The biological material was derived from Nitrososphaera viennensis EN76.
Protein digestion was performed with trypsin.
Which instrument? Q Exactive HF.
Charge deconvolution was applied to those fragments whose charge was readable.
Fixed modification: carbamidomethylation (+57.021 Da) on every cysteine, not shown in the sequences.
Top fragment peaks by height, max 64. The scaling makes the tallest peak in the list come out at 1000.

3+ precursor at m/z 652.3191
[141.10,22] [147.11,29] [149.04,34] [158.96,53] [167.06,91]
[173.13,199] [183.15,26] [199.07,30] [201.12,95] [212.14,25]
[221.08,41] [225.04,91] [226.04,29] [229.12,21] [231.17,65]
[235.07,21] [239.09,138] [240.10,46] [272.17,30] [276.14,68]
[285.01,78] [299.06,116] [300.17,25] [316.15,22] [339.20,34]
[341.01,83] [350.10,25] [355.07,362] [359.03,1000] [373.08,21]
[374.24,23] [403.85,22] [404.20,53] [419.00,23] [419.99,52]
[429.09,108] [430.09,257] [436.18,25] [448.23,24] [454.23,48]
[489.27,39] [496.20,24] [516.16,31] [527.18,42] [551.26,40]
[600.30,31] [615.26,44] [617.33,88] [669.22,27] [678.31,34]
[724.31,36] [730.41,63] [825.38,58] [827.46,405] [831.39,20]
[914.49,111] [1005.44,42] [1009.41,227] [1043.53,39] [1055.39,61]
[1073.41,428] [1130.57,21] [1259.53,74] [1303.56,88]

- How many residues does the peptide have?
  It contains 17 residues.

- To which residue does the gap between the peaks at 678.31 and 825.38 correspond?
  The gap equals 147.07 and corresponds to phenylalanine (F), which has a residue mass of 147.07.

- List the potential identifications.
  SLDKSM(ox)FSESPLQDVQK
Assignment confidence: 0.99

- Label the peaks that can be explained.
  827.46 -> y7 | 173.13 -> a2 | 914.49 -> y8 | 201.12 -> b2 | 617.33 -> y5 | 730.41 -> y6 | 825.38 -> b7 | 454.23 -> internal-PLQD | 1043.53 -> y9 | 489.27 -> y4 | 339.20 -> internal-PLQ | 678.31 -> b6 | 600.30 -> y5-NH3 | 147.11 -> y1 | 374.24 -> y3 | 316.15 -> b3 | 1130.57 -> y10

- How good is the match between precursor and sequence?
  By calculation the m/z is 652.3191, which means an error of +0.1 ppm.